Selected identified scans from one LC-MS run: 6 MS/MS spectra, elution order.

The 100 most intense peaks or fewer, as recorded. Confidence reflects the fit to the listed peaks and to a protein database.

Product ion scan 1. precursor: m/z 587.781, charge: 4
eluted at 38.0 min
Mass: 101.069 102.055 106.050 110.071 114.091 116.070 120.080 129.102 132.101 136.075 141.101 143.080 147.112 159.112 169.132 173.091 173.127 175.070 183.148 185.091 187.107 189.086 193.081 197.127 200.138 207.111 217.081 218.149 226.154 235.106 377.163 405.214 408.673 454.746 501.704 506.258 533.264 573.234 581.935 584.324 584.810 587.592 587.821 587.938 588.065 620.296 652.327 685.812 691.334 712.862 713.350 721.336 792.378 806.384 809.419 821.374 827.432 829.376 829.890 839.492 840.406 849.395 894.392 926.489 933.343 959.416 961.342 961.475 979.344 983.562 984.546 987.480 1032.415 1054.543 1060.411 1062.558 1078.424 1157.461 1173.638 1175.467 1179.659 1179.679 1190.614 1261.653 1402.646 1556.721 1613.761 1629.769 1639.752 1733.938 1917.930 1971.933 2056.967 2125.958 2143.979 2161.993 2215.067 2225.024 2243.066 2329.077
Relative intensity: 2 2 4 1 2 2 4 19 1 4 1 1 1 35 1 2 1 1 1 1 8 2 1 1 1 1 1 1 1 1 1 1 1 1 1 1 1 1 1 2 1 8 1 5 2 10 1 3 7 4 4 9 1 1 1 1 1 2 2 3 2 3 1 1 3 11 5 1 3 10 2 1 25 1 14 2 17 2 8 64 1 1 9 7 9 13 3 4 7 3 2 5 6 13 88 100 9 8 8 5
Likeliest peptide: SVSSSSYRRMFGGPGTASRPSSS
Confidence: 0.90
Elemental formula: C96H154N32O35S
Theoretical neutral mass: 2347.0975 Da
Share of listed intensity explained: 52%
Backbone bonds with an ion: 10 of 22
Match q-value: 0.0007
Protein match: Vimentin (VIM, P08670)
Protein's organism: Homo sapiens
Order not shown by the fragments: S1-V2, S3-G13, P20-S21
Peaks accounted for: 106.050 y1, 193.081 y2, 377.163 y4, 533.264 y5, 620.296 y6, 691.334 y7, 792.378 y8, 849.395 y9, 2161.993 y21, 721.336 y21 3+, 187.107 b2, 1402.646 b13, 1556.721 b15, 1971.933 b19, 2243.066 b22, 175.070 y2-H2O, 2056.967 y20-H2O, 2143.979 y21-H2O, 1639.752 b16-H2O, 2225.024 b22-H2O, 159.112 a2, 2215.067 a22, 173.091 internal TA, 185.091 internal PS, 120.080 imm(F), 136.075 imm(Y)

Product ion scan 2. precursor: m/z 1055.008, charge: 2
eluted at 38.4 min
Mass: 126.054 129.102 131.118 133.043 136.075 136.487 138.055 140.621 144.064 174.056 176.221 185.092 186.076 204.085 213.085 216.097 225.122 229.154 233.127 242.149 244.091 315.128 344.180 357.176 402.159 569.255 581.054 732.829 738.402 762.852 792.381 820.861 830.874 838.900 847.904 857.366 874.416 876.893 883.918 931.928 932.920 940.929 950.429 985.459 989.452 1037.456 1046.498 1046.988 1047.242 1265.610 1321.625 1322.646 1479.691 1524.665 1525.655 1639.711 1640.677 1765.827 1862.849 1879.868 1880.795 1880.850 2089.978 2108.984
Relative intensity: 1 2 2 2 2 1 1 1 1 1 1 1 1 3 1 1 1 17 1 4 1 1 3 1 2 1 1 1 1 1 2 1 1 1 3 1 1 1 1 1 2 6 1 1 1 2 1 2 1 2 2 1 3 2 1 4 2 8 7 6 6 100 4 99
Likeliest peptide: LQDTEEKSRSFSASQADPL
Confidence: 0.90
Elemental formula: C88H141N25O35
Theoretical neutral mass: 2108.0022 Da
Share of listed intensity explained: 50%
Backbone bonds with an ion: 9 of 18
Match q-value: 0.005
Protein match: Pro-glucagon (GCG, P01275)
Protein's organism: Homo sapiens
Order not shown by the fragments: L1-Q2, T4-K7, S8-F11, S12-A13, S14-Q15
Peaks accounted for: 229.154 y2, 344.180 y3, 1265.610 y12, 242.149 b2, 357.176 b3, 1321.625 b11, 1479.691 b13, 847.904 b15 2+, 1765.827 b16, 1880.850 b17, 940.929 b17 2+, 989.452 b18 2+, 225.122 b2-NH3, 569.255 b5-H2O, 838.900 b15-H2O 2+, 874.416 b16-H2O 2+, 1862.849 b17-H2O, 931.928 b17-H2O 2+, 1046.498 p-NH3 2+, 185.092 internal DP-CO, 213.085 internal DP, 216.097 internal SQ, 244.091 internal QD, 315.128 internal QAD, 402.159 internal SQAD

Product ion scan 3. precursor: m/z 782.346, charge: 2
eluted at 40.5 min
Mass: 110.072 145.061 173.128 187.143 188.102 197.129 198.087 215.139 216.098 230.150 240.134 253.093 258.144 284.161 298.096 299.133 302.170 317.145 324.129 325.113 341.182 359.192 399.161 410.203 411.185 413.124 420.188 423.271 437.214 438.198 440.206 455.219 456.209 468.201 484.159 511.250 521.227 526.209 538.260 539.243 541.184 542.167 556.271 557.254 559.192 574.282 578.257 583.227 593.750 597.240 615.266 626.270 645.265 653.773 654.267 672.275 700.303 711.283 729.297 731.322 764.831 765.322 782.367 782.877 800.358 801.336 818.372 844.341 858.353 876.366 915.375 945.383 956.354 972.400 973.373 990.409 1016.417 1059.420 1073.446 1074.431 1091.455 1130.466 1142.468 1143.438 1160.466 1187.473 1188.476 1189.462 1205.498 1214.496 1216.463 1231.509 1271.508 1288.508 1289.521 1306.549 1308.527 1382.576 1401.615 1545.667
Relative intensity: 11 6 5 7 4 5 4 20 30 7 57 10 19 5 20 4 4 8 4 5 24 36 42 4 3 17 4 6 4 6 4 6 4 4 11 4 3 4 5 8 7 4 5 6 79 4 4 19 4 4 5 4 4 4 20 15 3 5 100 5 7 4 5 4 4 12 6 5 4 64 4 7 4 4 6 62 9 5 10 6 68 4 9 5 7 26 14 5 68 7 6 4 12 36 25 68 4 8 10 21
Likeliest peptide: GSITNTNFGIC[Carbamidomethyl]HDAG
Confidence: 0.99
Elemental formula: C64H98N20O24S
Theoretical neutral mass: 1562.6784 Da
Share of listed intensity explained: 73%
Backbone bonds with an ion: 10 of 14
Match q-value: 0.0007
Protein match: Colipase (CLPS, P04118)
Protein's organism: Homo sapiens
Order not shown by the fragments: G1-S2, H12-G15
Peaks accounted for: 399.161 y4, 559.192 y5, 672.275 y6, 729.297 y7, 876.366 y8, 990.409 y9, 1091.455 y10, 1205.498 y11, 1306.549 y12, 653.773 y12 2+, 145.061 b2, 258.144 b3, 359.192 b4, 574.282 b6, 541.184 y5-H2O, 654.267 y6-H2O, 711.283 y7-H2O, 858.353 y8-H2O, 972.400 y9-H2O, 973.373 y9-NH3, 1073.446 y10-H2O, 1074.431 y10-NH3, 645.265 y12-NH3 2+, 1401.615 y13-H2O, 240.134 b3-H2O, 341.182 b4-H2O, 455.219 b5-H2O, 456.209 b5-NH3, 556.271 b6-H2O, 557.254 b6-NH3, 818.372 b8-NH3, 700.303 b13-H2O 2+, 230.150 a3, 187.143 internal IT-CO, 188.102 internal TN-CO, 197.129 internal IT-H2O, 198.087 internal TN-H2O, 215.139 internal IT, 216.098 internal TN, 253.093 internal HD, 284.161 internal SIT-H2O, 298.096 internal C[Carbamidomethyl]H, 299.133 internal TNT-H2O, 302.170 internal SIT, 317.145 internal TNT, 324.129 internal HDA, 413.124 internal C[Carbamidomethyl]HD, 420.188 internal TNFG, 468.201 internal GIC[Carbamidomethyl]H, 484.159 internal C[Carbamidomethyl]HDA, 526.209 internal IC[Carbamidomethyl]HD, 110.072 imm(H)

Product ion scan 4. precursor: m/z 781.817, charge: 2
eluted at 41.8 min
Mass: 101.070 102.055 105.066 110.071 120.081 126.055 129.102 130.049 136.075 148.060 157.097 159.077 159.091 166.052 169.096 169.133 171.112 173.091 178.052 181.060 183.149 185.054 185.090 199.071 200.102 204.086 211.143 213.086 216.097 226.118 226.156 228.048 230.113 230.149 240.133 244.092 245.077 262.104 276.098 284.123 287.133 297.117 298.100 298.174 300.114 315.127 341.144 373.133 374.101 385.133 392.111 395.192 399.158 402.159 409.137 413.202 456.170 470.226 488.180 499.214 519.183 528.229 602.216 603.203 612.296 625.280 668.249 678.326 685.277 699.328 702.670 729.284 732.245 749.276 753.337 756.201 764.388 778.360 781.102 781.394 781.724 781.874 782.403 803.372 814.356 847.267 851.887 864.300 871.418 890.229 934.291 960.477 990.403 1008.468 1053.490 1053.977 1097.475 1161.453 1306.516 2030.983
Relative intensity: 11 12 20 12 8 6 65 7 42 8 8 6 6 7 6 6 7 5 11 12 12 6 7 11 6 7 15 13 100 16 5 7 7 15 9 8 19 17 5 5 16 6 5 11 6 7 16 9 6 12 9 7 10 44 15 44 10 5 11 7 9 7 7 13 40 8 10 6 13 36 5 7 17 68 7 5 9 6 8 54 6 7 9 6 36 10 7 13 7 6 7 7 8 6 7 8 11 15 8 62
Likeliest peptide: SQADPLSDPDQM[Oxidation]NE
Confidence: 0.99
Elemental formula: C61H95N17O29S
Theoretical neutral mass: 1561.6202 Da
Share of listed intensity explained: 53%
Backbone bonds with an ion: 10 of 13
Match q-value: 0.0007
Protein match: Pro-glucagon (GCG, P01275)
Protein's organism: Homo sapiens
Order not shown by the fragments: S1-Q2, P9-Q11
Peaks accounted for: 148.060 y1, 262.104 y2, 409.137 y3, 749.276 y6, 864.300 y7, 1161.453 y10, 216.097 b2, 287.133 b3, 402.159 b4, 499.214 b5, 612.296 b6, 699.328 b7, 814.356 b8, 130.049 y1-H2O, 244.092 y2-H2O, 245.077 y2-NH3, 392.111 y3-NH3, 519.183 y4-H2O, 685.277 y6-CH4SO, 732.245 y6-NH3, 847.267 y7-NH3, 1097.475 y10-CH4SO, 199.071 b2-NH3, 385.133 b4-NH3, 183.149 internal PL-CO, 185.090 internal DP-CO, 200.102 internal QA, 211.143 internal PL, 213.086 internal DP, 276.098 internal QM[Oxidation], 284.123 internal ADP, 298.174 internal PLS, 315.127 internal QAD, 341.144 internal PDQ, 413.202 internal DPLS, 456.170 internal DPDQ, 488.180 internal PDQM[Oxidation], 625.280 internal PLSDPD, 101.070 imm(Q), 102.055 imm(E)

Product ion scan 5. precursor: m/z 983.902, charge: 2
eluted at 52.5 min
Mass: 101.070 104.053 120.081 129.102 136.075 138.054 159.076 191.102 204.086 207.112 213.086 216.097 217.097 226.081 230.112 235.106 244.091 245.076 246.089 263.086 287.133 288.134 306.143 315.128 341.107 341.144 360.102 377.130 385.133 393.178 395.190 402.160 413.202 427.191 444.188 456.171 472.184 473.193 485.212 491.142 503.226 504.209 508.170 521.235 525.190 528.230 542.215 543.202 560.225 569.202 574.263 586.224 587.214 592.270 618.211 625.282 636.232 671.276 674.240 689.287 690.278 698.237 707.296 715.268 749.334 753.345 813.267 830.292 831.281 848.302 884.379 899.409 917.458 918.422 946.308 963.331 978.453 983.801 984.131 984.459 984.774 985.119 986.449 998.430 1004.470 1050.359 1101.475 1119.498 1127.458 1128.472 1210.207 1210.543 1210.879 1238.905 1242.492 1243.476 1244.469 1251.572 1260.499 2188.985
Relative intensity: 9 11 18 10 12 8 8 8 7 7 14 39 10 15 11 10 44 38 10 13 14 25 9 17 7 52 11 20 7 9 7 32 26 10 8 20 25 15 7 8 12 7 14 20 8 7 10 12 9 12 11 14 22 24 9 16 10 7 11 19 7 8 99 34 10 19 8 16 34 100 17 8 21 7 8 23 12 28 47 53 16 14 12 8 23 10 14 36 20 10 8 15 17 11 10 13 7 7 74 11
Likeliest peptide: FSASQADPLSDPDQMNED
Confidence: 0.99
Elemental formula: C80H119N21O35S
Theoretical neutral mass: 1965.7898 Da
Share of listed intensity explained: 67%
Backbone bonds with an ion: 13 of 17
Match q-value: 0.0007
Protein match: Pro-glucagon (GCG, P01275)
Protein's organism: Homo sapiens
Order not shown by the fragments: F1-S2, P8-L9, P12-D13, E17-D18
Peaks accounted for: 263.086 y2, 377.130 y3, 508.170 y4, 636.232 y5, 848.302 y7, 963.331 y8, 1050.359 y9, 1260.499 y11, 235.106 b2, 306.143 b3, 393.178 b4, 521.235 b5, 592.270 b6, 707.296 b7, 1004.470 b10, 1119.498 b11, 245.076 y2-H2O, 360.102 y3-NH3, 491.142 y4-NH3, 618.211 y5-H2O, 830.292 y7-H2O, 831.281 y7-NH3, 946.308 y8-NH3, 1242.492 y11-H2O, 1243.476 y11-NH3, 217.097 b2-H2O, 288.134 b3-H2O, 503.226 b5-H2O, 504.209 b5-NH3, 574.263 b6-H2O, 689.287 b7-H2O, 690.278 b7-NH3, 899.409 b9-H2O, 986.449 b10-H2O, 1101.475 b11-H2O, 207.112 a2, 159.076 internal SA, 213.086 internal DP, 216.097 internal SQ, 244.091 internal DQ, 246.089 internal MN, 287.133 internal ASQ, 315.128 internal QAD, 341.144 internal PDQ, 402.160 internal SQAD, 413.202 internal DPLS, 456.171 internal DPDQ, 472.184 internal PDQM, 586.224 internal PDQMN, 625.282 internal PLSDPD, 715.268 internal PDQMNE, 101.070 imm(Q), 104.053 imm(M), 120.081 imm(F), 1244.469 y11-NH3 M+1

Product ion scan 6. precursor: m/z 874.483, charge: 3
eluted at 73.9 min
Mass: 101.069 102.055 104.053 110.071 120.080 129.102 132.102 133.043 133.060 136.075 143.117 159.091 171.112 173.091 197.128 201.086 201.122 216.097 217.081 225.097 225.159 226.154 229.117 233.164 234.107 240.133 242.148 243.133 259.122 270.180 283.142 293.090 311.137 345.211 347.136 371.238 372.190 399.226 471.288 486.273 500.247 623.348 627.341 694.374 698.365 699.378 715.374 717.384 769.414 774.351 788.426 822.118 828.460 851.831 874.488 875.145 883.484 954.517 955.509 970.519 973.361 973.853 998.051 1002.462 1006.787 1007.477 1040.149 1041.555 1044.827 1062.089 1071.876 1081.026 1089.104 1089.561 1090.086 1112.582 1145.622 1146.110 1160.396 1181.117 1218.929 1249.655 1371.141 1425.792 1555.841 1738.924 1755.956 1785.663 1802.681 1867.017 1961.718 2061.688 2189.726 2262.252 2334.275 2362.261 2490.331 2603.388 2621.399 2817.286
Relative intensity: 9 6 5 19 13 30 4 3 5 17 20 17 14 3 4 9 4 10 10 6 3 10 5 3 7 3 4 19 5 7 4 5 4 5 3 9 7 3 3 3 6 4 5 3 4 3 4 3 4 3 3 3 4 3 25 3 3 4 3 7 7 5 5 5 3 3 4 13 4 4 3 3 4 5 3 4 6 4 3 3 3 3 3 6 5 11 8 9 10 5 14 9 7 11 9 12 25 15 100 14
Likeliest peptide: [Gln->pyro-Glu]-QFLQKSLAAAAGKQELAKYFLAEL
Confidence: 0.99
Elemental formula: C123H193N29O34
Theoretical neutral mass: 2620.4265 Da
Share of listed intensity explained: 36%
Backbone bonds with an ion: 14 of 23
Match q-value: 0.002
Protein match: Somatostatin (SST, P61278)
Protein's organism: Homo sapiens
Order not shown by the fragments: Q1-L3, K5-S6, G12-Q14, E15-L16, Y19-F20, A22-E23
Peaks accounted for: 132.102 y1, 883.484 y7, 954.517 y8, 372.190 b3, 500.247 b4, 715.374 b6, 828.460 b7, 970.519 b9, 1041.555 b10, 1112.582 b11, 1425.792 b14, 1738.924 b17, 1867.017 b18, 1089.104 b20 2+, 1145.622 b21 2+, 2490.331 b23, 243.133 y2-H2O, 698.365 b6-NH3, 769.414 b15-NH3 2+, 2621.399 p, 101.069 imm(Q), 102.055 imm(E), 120.080 imm(F), 136.075 imm(Y)

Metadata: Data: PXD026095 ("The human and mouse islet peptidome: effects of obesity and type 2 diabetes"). Organisms in this study: Homo sapiens and Mus musculus. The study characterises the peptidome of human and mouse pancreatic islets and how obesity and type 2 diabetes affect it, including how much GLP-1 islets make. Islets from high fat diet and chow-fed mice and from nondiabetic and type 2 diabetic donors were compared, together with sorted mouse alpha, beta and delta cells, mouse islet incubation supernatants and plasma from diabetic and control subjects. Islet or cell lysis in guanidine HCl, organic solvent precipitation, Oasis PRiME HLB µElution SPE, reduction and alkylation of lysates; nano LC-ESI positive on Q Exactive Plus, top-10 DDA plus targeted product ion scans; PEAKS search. Digestion protocol: none (no protease).